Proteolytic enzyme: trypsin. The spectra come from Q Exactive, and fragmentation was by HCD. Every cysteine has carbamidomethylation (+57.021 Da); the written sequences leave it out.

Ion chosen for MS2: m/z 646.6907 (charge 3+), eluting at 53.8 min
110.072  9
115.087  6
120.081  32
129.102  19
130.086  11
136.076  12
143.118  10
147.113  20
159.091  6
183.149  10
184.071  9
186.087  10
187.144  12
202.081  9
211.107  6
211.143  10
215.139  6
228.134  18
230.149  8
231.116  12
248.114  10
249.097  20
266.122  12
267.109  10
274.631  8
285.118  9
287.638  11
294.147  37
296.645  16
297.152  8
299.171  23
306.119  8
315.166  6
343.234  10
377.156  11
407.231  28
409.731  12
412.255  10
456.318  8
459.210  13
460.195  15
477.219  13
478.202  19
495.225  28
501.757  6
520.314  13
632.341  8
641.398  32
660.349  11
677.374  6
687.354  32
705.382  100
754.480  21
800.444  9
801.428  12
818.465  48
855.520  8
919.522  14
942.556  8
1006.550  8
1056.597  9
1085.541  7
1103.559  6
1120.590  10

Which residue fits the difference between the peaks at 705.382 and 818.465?
A difference of 113.083 is observed; it matches leucine or isoleucine (L/I), residue mass 113.084.

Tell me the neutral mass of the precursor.
Neutral mass = 3 × (m/z − 1.00728) = 1937.050 Da.

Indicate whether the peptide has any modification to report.
Modified: yes (oxidation on M17).

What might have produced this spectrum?
QHGATPLLNSTLGQLLM(ox)K (0.99)

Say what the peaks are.
mz,ion
110.072,imm. H
129.102,y1-H2O
130.086,y1-NH3
147.113,y1
183.149,int. PL-CO
184.071,int. NS-H2O
186.087,int. GQ
187.144,int. TL-CO
202.081,int. NS
211.143,int. PL
215.139,int. TL
228.134,int. LN
230.149,y2-CH4SO
248.114,b2-H2O
249.097,b2-NH3
266.122,b2
287.638,b6-H2O++
294.147,y2
296.645,b6++
297.152,int. LNS-H2O
299.171,int. LGQ
306.119,b3-NH3
315.166,int. LNS
343.234,y3-CH4SO
377.156,b4-NH3
407.231,y3
409.731,b8++
412.255,int. LGQL
456.318,y4-CH4SO
477.219,b5-H2O
478.202,b5-NH3
495.225,b5
501.757,b10-NH3++
520.314,y4
641.398,y6-CH4SO
677.374,a7
687.354,b7-H2O
705.382,b7
754.480,y7-CH4SO
800.444,b8-H2O
801.428,b8-NH3
818.465,b8
919.522,y8
942.556,y9-CH4SO
1006.550,y9
1056.597,y10-CH4SO
1103.559,b11-NH3
1120.590,b11

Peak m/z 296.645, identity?
It is b6++ at m/z 296.645: the first 6 residues (QHGATP), charge 2+.